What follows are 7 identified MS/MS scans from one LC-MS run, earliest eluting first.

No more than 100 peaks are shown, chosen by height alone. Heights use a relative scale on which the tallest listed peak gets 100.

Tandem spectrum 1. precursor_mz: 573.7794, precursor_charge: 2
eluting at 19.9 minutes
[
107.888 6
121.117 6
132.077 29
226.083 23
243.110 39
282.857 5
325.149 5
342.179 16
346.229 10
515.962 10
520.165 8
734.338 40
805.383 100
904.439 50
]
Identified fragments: y6 = 734.338, y7 = 805.383, y8 = 904.439, b2 = 243.110, b3 = 342.179, b2-NH3 = 226.083, b3-NH3 = 325.149
Possible peptides:
* NQVATENSQR - 0.90
Error: +1.5 ppm
From protein: inositol-phosphate phosphatase (Dmel\CG9389, Q9VP62)
Protein's organism: Drosophila melanogaster
Order not fixed by the main ion series: N1-Q2, T5-R10

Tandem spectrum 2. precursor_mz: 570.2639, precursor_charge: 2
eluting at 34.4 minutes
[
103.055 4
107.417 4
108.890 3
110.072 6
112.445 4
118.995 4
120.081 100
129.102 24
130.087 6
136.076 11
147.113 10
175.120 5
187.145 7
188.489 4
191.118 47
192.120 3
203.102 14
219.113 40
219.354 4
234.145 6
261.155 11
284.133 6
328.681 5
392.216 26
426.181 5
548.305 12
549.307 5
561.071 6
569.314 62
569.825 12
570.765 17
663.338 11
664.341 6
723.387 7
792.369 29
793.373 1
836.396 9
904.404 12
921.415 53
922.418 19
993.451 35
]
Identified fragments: y1 = 147.113, y2 = 234.145, y4 = 392.216, y6 = 548.305, y7 = 663.338, y8 = 792.369, y9 = 921.415, b2 = 219.113, y1-H2O = 129.102, y1-NH3 = 130.087, a2 = 191.118, imm F = 120.081, a2 isotope = 192.120, y6 isotope = 549.307, y7 isotope = 664.341, y8 isotope = 793.373, y9 isotope = 922.418
Possible peptides:
* FAEEDGVSASK - 0.99
Error: -0.9 ppm
Order not fixed by the main ion series: F1-A2, G6-V7, S8-A9

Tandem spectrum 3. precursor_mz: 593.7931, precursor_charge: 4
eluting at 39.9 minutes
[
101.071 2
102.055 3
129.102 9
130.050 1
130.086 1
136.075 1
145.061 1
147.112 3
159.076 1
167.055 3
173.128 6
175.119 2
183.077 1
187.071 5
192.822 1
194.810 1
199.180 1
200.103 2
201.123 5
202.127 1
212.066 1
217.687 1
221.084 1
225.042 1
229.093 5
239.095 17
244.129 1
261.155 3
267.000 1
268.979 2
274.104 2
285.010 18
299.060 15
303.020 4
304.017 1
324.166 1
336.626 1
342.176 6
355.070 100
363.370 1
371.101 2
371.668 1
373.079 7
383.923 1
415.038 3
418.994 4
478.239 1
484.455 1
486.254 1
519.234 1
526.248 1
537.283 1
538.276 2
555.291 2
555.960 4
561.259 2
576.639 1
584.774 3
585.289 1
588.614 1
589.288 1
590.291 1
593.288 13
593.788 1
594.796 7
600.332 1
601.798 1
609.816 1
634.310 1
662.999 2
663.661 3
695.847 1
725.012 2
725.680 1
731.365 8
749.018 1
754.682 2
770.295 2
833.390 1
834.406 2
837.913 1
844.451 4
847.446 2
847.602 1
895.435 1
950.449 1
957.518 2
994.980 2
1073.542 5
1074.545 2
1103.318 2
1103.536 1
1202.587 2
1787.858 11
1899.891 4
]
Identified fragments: y1 = 147.112, y2 = 261.155, y4 = 519.234, y5++ = 324.166, y7 = 847.446, y9 = 1073.542, y9++ = 537.283, y10 = 1202.587, y10++ = 601.798, b2 = 201.123, y1-H2O = 129.102, y1-NH3 = 130.086, y2-NH3 = 244.129, a2 = 173.128, precursor-H2O++++ = 589.288, imm Q = 101.071, imm E = 102.055, b2 isotope = 202.127, y9 isotope = 1074.545
Possible peptides:
* LSGEAQNNDIKEPESIKEENK - 0.90
Error: -3.0 ppm
Order not fixed by the main ion series: L1-S2, G3-K11, P13-E14, S15-I16

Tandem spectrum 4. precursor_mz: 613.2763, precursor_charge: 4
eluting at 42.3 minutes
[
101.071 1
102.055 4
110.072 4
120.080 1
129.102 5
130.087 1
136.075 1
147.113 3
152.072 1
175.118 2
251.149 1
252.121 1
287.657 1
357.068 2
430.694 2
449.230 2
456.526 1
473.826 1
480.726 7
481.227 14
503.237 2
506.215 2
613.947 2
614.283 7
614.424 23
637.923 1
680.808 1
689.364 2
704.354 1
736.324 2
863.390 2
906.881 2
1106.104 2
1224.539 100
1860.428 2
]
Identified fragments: y1 = 147.113, y6 = 704.354, y11++ = 680.808, b2 = 251.149, b4 = 503.237, b4++ = 252.121, b7++ = 430.694, b8++ = 481.227, y1-H2O = 129.102, y1-NH3 = 130.087, imm Q = 101.071, imm E = 102.055, imm H = 110.072, imm F = 120.080
Possible peptides:
* IHHDVEETEFDHEQAEQTQK - 0.90
Error: -0.9 ppm
Order not fixed by the main ion series: I1-H2, H3-D4, V5-E7, F10-Q14, A15-Q19

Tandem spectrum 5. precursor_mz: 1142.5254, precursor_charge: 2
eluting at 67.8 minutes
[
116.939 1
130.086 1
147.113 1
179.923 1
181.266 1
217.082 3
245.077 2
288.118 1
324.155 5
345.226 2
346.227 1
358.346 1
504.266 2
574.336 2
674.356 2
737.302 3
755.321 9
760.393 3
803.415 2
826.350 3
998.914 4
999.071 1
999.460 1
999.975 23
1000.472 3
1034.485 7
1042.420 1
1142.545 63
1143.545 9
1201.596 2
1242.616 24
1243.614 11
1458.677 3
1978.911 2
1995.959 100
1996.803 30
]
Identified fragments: y1 = 147.113, y4 = 504.266, y6 = 674.356, y7 = 803.415, y11 = 1242.616, y13 = 1458.677, y19++ = 1034.485, b2 = 217.082, b3 = 288.118, b8 = 826.350, b10 = 1042.420, y1-NH3 = 130.086, y18-H2O = 1978.911, int PPE = 324.155, y11 isotope = 1243.614
Possible peptides:
* SEAPPESQSEPNLDEAVDELK - 0.90
Error: -1.2 ppm
From protein: Axoneme-associated protein mst101(2) (mst101(2), A1Z9G6)
Protein's organism: Drosophila melanogaster
Order not fixed by the main ion series: S1-E2, P4-Q8, S9-E10, P11-D14, A16-V17, D18-L20

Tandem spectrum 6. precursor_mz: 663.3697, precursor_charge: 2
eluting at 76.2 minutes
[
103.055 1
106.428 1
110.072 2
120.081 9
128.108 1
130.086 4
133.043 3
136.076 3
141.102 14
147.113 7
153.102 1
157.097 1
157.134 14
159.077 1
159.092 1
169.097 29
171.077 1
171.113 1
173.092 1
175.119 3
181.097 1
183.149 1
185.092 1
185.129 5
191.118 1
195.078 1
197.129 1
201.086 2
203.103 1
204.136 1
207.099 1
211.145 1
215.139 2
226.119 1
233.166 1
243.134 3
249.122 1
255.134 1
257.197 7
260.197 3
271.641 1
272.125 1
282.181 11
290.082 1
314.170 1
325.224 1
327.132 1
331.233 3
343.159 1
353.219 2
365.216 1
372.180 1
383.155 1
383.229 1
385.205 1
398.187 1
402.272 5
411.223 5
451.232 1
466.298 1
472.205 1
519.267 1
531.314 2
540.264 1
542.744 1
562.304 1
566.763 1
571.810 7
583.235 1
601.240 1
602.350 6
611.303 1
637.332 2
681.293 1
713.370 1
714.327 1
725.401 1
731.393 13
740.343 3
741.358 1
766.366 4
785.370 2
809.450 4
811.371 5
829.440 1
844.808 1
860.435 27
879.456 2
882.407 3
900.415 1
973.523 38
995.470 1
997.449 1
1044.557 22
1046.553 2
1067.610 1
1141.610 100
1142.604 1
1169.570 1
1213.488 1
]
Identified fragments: y1 = 147.113, y2 = 260.197, y3 = 331.233, y4 = 402.272, y5 = 531.314, y6 = 602.350, y7 = 731.393, y8 = 860.435, y9 = 973.523, y10 = 1044.557, y11 = 1141.610, b2 = 185.129, b3 = 282.181, b4 = 353.219, b5 = 466.298, y1-NH3 = 130.086, y11-H2O++ = 562.304, a2 = 157.134, a4 = 325.224, int PA-CO = 141.102, int PA = 169.097, int EA-CO = 173.092, int LP-CO = 183.149, int EA = 201.086, int LP = 211.145, int LE-CO = 215.139, int LE = 243.134, int AEA = 272.125, int ALE = 314.170, int AEAA = 343.159, int EAAL = 385.205, int PALE = 411.223, int PALEE = 540.264, int PALEEA = 611.303, y11 isotope = 1142.604
Possible peptides:
* ALPALEEAEAALK - 0.99
Error: +0.8 ppm
From protein: Male fertility factor kl3 (kl-3, A8Y5B7)
Protein's organism: Drosophila melanogaster
Order not fixed by the main ion series: A1-L2

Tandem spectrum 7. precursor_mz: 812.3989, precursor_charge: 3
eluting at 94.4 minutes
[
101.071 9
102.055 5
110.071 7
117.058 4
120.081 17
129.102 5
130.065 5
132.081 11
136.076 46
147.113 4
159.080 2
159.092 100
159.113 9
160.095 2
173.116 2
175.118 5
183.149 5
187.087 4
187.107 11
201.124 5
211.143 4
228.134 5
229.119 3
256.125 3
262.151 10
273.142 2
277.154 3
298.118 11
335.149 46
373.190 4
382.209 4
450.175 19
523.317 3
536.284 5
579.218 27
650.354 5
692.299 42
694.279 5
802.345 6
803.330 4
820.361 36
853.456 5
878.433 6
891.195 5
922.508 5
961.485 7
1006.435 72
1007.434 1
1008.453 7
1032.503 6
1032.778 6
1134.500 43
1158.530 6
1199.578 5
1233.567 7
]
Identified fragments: y1 = 175.118, y2 = 335.149, y3 = 450.175, y4 = 579.218, y5 = 692.299, y6 = 820.361, y7 = 1006.435, y8 = 1134.500, y9 = 1233.567, b2 = 187.107, b3 = 373.190, y6-H2O = 802.345, y6-NH3 = 803.330, a2 = 159.113, int PL-CO = 183.149, int PL = 211.143, int VQ = 228.134, int LY = 277.154, int PLGN = 382.209, imm Q = 101.071, imm E = 102.055, imm Y = 136.076, imm W = 159.092, imm W isotope = 160.095, y7 isotope = 1007.434
Possible peptides:
* SVWPLGNTALYVQWQLEDC(cam)R - 0.99
Error: +0.4 ppm
From protein: PFTAIRE-interacting factor 1B (Pif1B, Q8WTI7)
Protein's organism: Drosophila melanogaster
Order not fixed by the main ion series: S1-V2, P4-Y11

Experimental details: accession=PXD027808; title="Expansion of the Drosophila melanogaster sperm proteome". The sample was prepared from Drosophila melanogaster. Sample conditions: strain: w1118; material: sperm from seminal vesicles; time: 7 days old; medium: cornmeal medium. Proteolysis was carried out with trypsin. Analysis was carried out on Q Exactive.